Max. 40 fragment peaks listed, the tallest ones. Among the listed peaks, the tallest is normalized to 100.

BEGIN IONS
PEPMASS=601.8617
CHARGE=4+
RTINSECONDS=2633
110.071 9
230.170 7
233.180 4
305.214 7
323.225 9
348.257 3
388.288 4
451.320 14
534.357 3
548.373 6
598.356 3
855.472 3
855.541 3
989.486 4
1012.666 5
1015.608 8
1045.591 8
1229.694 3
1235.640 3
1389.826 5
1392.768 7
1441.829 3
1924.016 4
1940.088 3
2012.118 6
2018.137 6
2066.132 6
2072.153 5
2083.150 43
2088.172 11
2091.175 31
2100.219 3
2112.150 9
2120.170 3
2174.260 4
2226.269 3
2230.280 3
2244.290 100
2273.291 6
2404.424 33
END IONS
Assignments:
305.214 intact tag
451.320 y1
1012.666 y3
1015.608 b3
1389.826 y6
1392.768 b6
2404.424 parent
Sequences that fit:
- (+304.21)-YK(+304.21)DYVDK(+304.21)EK(+304.21), probability 90%
Modifications: a TMTpro tag on the N-terminus, a TMTpro tag on K2, a TMTpro tag on K7 and a TMTpro tag on K9 | Chemical formula: C86[13C]28H182N16[15N]8O30 | Theoretical neutral mass: 2403.4156 Da | Mass error: +0.9 ppm | Intensity explained: 20% | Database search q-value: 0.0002 | Protein: G patch domain containing 8 (Gpatch8, A0A8I6G8E6) | Location: 116-124 | Measured neutral mass: 2403.418 Da | Order not shown by the fragments: Y1-D3, Y4-D6, K7-E8

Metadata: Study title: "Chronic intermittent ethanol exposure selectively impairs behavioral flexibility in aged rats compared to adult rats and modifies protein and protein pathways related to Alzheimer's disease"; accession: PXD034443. Origin (species): Rattus norvegicus. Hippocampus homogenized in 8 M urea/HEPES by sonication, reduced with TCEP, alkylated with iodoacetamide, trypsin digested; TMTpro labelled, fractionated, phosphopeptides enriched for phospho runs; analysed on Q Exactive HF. Sample details: material: hippocampus; time: aged (70 weeks old at start); tmt mix: ethanol gavage and water gavage rats; fraction: 11. The proteins had been digested by trypsin. Analysis was carried out on Q Exactive HF.